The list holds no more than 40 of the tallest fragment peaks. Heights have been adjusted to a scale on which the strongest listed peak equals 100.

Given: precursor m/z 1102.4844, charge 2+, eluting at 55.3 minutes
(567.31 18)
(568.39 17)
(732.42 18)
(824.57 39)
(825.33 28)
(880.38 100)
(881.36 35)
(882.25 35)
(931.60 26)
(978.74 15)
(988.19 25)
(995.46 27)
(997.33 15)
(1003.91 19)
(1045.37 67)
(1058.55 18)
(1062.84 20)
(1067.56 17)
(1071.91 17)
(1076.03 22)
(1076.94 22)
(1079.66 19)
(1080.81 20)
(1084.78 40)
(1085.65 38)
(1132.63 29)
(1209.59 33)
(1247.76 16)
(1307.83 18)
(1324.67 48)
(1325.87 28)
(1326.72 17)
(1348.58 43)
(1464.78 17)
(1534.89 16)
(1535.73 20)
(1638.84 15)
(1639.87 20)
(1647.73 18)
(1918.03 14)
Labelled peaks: 567.31: y5; 880.38: y8; 995.46: y9; 1132.63: y10; 1348.58: y12; 732.42: y13++; 1647.73: y15; 824.57: y15++; 931.60: y17++; 988.19: y18++; 1045.37: y19++; 1209.59: b11; 1324.67: b12; 881.36: y8 iso1; 1325.87: b12 iso1
Match: DNLVDLADTDHDPTDYDAAK
Chance of being right: 99%
Mods: none; Chemical formula: C92H138N24O39; Theoretical neutral mass: 2202.9553 Da; Matched intensity: 52%; Bonds covered: 10 of 19; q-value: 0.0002; Residues whose order the peaks leave open: V4-D5, L6-A7, T9-D10, P13-D15, Y16-K20

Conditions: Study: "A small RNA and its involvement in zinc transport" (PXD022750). Origin (species): Haloferax volcanii. Sample details: strain: H66; genotype: wild type; material: cells; extract: cytosolic fraction; medium: Hv-Ca medium with uracil; time: exponential phase (OD650 0.6-0.74). The protein sample was treated with trypsin for digestion. Instrument and fragmentation method: LTQ Orbitrap Velos, CID. Fragment tolerance: 0.5 m/z.